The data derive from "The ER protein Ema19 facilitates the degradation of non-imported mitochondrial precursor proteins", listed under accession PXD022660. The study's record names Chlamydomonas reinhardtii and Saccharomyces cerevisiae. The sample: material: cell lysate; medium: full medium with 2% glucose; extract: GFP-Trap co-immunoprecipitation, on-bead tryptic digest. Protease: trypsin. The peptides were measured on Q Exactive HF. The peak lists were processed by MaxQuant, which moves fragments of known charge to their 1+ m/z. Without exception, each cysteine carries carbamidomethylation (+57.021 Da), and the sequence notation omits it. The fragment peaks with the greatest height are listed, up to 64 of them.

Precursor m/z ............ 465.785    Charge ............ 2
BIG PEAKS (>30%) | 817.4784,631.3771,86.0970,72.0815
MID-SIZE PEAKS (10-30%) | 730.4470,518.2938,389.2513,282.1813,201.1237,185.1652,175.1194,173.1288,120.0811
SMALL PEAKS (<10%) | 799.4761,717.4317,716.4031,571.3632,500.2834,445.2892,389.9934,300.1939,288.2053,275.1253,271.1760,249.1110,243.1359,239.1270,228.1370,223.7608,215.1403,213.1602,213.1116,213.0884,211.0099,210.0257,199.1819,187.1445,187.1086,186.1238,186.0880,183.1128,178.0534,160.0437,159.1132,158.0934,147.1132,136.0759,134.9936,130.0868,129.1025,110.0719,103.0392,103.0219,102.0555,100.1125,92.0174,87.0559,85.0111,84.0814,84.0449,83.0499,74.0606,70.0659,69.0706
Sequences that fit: {"ISVIETIR": "99%"}
Calculated monoisotopic mass: 929.5546 Da
Intensity explained: 78%
Source protein: 26S proteasome regulatory subunit RPN5 (RPN5, Q12250)
Location: 116-123
Observed mass: 929.555 Da
Order not shown by the fragments: none
Ion assignments: 175.1194 is y1 | 288.2053 is y2 | 389.2513 is y3 | 518.2938 is y4 | 631.3771 is y5 | 730.4470 is y6 | 817.4784 is y7 | 201.1237 is b2 | 300.1939 is b3 | 158.0934 is y1-17 | 271.1760 is y2-17 | 500.2834 is y4-18 | 799.4761 is y7-18 | 183.1128 is b2-18 | 282.1813 is b3-18 | 173.1288 is a2 | 159.1132 is int. SV-28 | 185.1652 is int. VI-28 | 187.1086 is int. SV | 187.1445 is int. TI-28 | 213.1602 is int. VI | 215.1403 is int. TI | 243.1359 is int. IE | 72.0815 is imm V | 74.0606 is imm T | 84.0449 is imm E-18 | 86.0970 is imm L/I | 102.0555 is imm E